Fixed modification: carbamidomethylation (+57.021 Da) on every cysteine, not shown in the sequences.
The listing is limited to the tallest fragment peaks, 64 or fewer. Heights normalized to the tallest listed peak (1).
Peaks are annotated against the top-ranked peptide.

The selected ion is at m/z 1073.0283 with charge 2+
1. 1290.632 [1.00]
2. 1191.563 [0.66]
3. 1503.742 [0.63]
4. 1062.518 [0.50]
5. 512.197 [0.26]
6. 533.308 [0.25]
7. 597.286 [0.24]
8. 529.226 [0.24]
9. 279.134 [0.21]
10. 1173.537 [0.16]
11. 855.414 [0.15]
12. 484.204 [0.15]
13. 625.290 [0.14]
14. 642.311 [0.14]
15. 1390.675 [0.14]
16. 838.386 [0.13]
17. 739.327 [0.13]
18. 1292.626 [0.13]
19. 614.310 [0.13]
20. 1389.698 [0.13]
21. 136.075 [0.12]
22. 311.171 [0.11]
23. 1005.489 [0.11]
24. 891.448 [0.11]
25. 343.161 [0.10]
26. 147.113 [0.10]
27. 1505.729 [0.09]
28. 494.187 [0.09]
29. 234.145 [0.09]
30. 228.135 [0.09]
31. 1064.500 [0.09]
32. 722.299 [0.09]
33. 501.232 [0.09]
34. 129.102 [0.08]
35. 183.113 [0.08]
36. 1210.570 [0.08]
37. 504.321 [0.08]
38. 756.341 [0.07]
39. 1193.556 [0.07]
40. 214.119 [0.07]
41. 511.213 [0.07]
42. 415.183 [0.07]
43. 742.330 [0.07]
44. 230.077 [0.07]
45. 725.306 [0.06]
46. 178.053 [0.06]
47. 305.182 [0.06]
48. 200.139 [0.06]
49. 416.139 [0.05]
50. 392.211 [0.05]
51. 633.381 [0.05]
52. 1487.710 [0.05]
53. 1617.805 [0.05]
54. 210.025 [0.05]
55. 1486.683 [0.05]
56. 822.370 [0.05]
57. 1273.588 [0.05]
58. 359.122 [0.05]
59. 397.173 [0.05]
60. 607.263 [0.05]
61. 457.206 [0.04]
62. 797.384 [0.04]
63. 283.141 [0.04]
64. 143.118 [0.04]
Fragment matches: 147.113 y1; 234.145 y2; 305.182 y3; 392.211 y4; 891.448 y8; 1005.489 y9; 1062.518 y10; 1191.563 y11; 1290.632 y12; 1389.698 y13; 1503.742 y14; 415.183 b4; 529.226 b5; 642.311 b6; 756.341 b7; 855.414 b8; 129.102 y1-H2O; 1173.537 y11-H2O; 1273.588 y12-NH3; 397.173 b4-H2O; 511.213 b5-H2O; 512.197 b5-NH3; 625.290 b6-NH3; 739.327 b7-NH3; 838.386 b8-NH3; 143.118 a2; 501.232 a5; 614.310 a6; 1064.500 precursor-NH3²⁺; 200.139 NI-CO internal; 214.119 NV internal; 228.135 NI internal; 230.077 DN internal; 343.161 DNI internal; 359.122 EDN internal; 416.139 GEDN internal; 457.206 DNIN internal
Assignment: LGEDNINVVEGNE(-18.01)QFISASK 0.80
Measured neutral mass: 2144.042 Da

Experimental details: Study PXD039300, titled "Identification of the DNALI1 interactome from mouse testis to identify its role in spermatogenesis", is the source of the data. The sample under study is from Mus musculus. Sample conditions: material: testis; genotype: Dnali1 knockout; treatment: anti-DNALI1 immunoprecipitation; extract: anti-DNALI1 immunoprecipitate; method: Orbitrap Fusion HCD DDA. Peptides were produced with trypsin as the protease. Peaks come from MaxQuant's processed lists, in which most multiply charged fragments are given as 1+.